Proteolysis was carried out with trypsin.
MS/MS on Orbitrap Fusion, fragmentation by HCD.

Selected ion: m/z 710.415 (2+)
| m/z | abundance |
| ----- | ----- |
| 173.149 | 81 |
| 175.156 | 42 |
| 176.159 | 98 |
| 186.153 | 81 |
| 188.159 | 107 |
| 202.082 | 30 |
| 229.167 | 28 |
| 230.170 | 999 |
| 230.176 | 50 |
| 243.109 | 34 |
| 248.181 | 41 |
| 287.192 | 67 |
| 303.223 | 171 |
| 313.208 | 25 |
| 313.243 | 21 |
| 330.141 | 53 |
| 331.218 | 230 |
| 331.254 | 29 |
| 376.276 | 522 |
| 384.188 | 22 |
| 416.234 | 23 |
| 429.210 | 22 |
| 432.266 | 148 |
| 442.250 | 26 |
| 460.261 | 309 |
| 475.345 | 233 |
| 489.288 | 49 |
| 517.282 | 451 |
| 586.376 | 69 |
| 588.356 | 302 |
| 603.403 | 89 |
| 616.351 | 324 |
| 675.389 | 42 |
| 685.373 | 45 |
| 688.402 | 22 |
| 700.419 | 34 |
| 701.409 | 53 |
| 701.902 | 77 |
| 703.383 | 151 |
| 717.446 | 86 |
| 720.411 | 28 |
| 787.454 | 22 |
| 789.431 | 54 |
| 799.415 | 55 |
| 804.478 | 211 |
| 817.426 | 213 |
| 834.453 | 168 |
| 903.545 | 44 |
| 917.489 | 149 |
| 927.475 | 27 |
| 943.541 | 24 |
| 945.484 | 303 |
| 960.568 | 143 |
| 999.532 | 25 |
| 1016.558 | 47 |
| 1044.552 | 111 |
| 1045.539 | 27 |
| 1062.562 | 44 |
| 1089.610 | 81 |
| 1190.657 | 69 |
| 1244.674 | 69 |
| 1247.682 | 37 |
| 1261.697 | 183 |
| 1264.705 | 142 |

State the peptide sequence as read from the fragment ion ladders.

With a charge of 2+, the precursor at m/z 710.415 amounts to 1418.815 Da as a neutral molecule.

y ions read from the C-terminal end; the starting point is water plus a proton (19.018):
y1 376.276: +357.258 = K(+229.16)
y2 475.345: +99.069 = V
y3 603.403: +128.058 = Q
y4 717.446: +114.043 = N
y5 804.478: +87.032 = S
y6 903.545: +99.067 = V
y7 960.568: +57.023 = G
y8 1089.610: +129.042 = E
Remaining mass between the last y ion and MH+: 330.21 = T with the terminal +229.16

The b series goes from the N-terminus, and its starting value is a proton (1.007):
b1 331.218: +330.211 = T with the terminal +229.16
b2 460.261: +129.043 = E
b3 517.282: +57.021 = G
b4 616.351: +99.069 = V
b5 703.383: +87.032 = S
b6 817.426: +114.043 = N
b7 945.484: +128.058 = Q
b8 1044.552: +99.068 = V
Taking water and the last b ion from MH+ leaves 357.26 = K(+229.16)

Peptide match [TMT6plex]-TEGVSNQVK[TMT6plex]; calc. mass 1418.813 Da.

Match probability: 99%
Identified fragments:
376.28,y1
475.35,y2
603.40,y3
717.45,y4
804.48,y5
903.55,y6
960.57,y7
1089.61,y8
331.22,b1
460.26,b2
517.28,b3
616.35,b4
703.38,b5
817.43,b6
945.48,b7
1044.55,b8
586.38,y3-NH3
700.42,y4-NH3
787.45,y5-NH3
943.54,y7-NH3
442.25,b2-H2O
685.37,b5-H2O
799.42,b6-H2O
927.48,b7-H2O
303.22,a1
432.27,a2
489.29,a3
588.36,a4
675.39,a5
789.43,a6
917.49,a7
1016.56,a8
701.41,prec-H2O²⁺
701.90,prec-NH3²⁺
202.08,int. SN
243.11,int. NQ
330.14,int. SNQ
429.21,int. VSNQ
230.17,intact tag